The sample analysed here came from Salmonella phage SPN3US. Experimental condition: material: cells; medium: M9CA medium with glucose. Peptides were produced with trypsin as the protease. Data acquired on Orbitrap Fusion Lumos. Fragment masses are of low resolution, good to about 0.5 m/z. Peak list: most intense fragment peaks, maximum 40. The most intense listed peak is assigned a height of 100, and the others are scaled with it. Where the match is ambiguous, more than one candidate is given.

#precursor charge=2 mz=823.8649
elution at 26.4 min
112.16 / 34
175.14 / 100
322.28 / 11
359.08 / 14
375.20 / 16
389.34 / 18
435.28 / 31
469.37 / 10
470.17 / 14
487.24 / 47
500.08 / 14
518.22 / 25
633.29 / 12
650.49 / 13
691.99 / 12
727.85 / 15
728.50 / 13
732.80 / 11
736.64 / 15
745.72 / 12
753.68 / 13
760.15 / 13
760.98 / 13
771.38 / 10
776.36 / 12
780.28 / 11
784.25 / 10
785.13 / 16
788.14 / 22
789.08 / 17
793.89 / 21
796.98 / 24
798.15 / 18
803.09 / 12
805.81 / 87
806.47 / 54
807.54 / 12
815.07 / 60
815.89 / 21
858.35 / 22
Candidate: RTNDQQDRDGNGDR (prob. 99%)
Modified residues: none
Formula: C60H99N27O28
Mass error: -0.0 ppm
Explained intensity: 33%
Order taken from the database: T2-D4, Q5-D7, G10-D13
Marked peaks:
112.16 / 34 ?
175.14 / 100 y1
322.28 / 11 ?
359.08 / 14 ?
375.20 / 16 ?
389.34 / 18 ?
435.28 / 31 ?
469.37 / 10 ?
470.17 / 14 b4-NH3
487.24 / 47 b4
500.08 / 14 ?
518.22 / 25 y5
633.29 / 12 y6
650.49 / 13 ?
691.99 / 12 ?
727.85 / 15 ?
728.50 / 13 ?
732.80 / 11 ?
736.64 / 15 ?
745.72 / 12 y13^2+
753.68 / 13 ?
760.15 / 13 ?
760.98 / 13 ?
771.38 / 10 y7-H2O
776.36 / 12 ?
780.28 / 11 ?
784.25 / 10 ?
785.13 / 16 ?
788.14 / 22 ?
789.08 / 17 ?
793.89 / 21 ?
796.98 / 24 ?
798.15 / 18 ?
803.09 / 12 ?
805.81 / 87 ?
806.47 / 54 ?
807.54 / 12 ?
815.07 / 60 precursor-H2O^2+
815.89 / 21 ?
858.35 / 22 b7